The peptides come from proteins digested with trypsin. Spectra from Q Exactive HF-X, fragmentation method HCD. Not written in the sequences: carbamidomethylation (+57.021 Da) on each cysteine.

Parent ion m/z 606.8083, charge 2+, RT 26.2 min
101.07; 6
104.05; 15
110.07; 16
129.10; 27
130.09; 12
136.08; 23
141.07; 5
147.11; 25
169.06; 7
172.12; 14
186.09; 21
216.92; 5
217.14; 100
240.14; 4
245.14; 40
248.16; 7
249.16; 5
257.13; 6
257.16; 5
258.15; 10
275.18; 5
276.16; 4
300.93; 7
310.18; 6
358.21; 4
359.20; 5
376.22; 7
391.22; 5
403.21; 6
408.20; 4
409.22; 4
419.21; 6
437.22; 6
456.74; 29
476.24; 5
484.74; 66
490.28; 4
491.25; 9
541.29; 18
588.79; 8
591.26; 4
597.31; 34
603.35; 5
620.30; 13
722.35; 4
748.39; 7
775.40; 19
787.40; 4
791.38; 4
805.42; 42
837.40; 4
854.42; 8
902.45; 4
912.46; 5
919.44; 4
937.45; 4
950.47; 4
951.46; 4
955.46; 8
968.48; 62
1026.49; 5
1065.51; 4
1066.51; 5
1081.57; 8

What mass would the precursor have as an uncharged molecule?
The neutral mass is 1211.602 Da, from (m/z − 1.00728) × 2.

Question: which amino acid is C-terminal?
That is lysine (K).

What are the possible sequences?
MLYGKEDQTK (very strong, 99%)

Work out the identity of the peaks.
217.14 → a2
484.74 → y8(2+)
968.48 → y8
805.42 → y7
245.14 → b2
129.10 → y1-H2O
147.11 → y1
136.08 → imm(Y)
541.29 → y9(2+)
104.05 → imm(M)
620.30 → y5
130.09 → y1-NH3
258.15 → int KE
491.25 → y4
1081.57 → y9
248.16 → y2
748.39 → y6
376.22 → y3
403.21 → y7(2+)
101.07 → imm(Q)
1066.51 → b9
359.20 → y3-NH3
837.40 → b7
408.20 → b3
950.47 → y8-H2O
951.46 → y8-NH3
358.21 → y3-H2O
240.14 → int KE-H2O
787.40 → y7-H2O

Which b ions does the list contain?
b2, b3, b7 and b9.

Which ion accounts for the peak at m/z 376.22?
m/z 376.22 is labelled y3, which refers to the last 3 residues (QTK), charge 1+.